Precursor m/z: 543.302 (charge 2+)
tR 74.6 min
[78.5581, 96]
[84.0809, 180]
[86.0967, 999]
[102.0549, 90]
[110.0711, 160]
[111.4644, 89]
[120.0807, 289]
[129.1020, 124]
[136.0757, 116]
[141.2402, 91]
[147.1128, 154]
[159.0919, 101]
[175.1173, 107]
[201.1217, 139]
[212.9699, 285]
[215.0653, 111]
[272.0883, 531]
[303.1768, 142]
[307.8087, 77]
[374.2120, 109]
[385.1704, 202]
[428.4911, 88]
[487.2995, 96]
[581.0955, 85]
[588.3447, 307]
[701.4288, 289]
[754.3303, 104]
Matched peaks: 175.1173 -> y1 +R | 303.1768 -> y3 +GA | 374.2120 -> y4 +A | 487.2995 -> y5 +L | 588.3447 -> y6 +T | 701.4288 -> y7 +L | 215.0653 -> b2 +(+27.99)-EG | 272.0883 -> b3 +G | 385.1704 -> b4 +L | 86.0967 -> imm L/I | 102.0549 -> imm E
Proposed peptides:
1. (+27.99)-EGGLLTLAGAR	fairly high
Mods: formylation on the N-terminus; Formula: C46H80N14O16; Calculated mass: 1084.5877 Da; Bond coverage: 8 of 10; From protein: Dihydropteridine reductase (QDPR, Q3T0Z7); Protein positions: 126-136

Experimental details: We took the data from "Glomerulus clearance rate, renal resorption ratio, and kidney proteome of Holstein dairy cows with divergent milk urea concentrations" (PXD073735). Organism(s): Bos taurus. Experimental condition: strain: German Holstein; material: kidney cortex and medulla; medium: total mixed ration, 15% crude protein. Protease: trypsin. Acquired on Q Exactive HF.